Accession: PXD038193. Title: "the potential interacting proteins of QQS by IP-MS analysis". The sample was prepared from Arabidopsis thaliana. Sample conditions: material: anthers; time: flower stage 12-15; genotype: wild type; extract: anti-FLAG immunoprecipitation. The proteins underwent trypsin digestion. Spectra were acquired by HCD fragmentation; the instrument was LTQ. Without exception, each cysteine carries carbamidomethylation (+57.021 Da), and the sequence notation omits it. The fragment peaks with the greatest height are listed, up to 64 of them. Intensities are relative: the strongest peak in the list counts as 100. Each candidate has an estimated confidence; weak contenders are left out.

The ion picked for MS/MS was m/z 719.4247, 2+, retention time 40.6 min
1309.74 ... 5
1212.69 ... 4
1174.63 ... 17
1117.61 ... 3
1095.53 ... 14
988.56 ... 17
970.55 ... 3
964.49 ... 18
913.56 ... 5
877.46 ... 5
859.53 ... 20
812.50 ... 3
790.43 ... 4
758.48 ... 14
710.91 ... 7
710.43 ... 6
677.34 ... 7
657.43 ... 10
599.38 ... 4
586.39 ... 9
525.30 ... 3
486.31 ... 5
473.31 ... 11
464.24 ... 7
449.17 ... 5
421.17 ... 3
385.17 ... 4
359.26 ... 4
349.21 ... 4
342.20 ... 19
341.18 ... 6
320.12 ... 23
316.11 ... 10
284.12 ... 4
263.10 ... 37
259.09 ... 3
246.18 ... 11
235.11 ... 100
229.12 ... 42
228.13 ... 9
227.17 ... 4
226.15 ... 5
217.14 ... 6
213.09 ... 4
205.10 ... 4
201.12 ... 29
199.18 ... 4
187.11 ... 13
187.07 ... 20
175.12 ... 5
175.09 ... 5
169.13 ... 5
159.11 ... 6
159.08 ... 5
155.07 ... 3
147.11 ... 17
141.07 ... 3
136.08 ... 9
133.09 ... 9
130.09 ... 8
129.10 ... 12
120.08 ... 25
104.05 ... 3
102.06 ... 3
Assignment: KPDALTNVLPTLR (confidence 90%)
PTMs: none | Monoisotopic mass: 1436.8351 Da | Explained intensity: 8% | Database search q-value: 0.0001 | Stretches of unproven order: A4-L5, N7-V8, P10-L12
Assigned peaks:
y1+: 175.12
b2+: 226.15
b3+: 341.18
y4+: 486.31
b5+: 525.30
y5+: 599.38
precursor-H2O++: 710.43
precursor-NH3++: 710.91
y7+: 812.50
y11+: 1212.69
y12+: 1309.74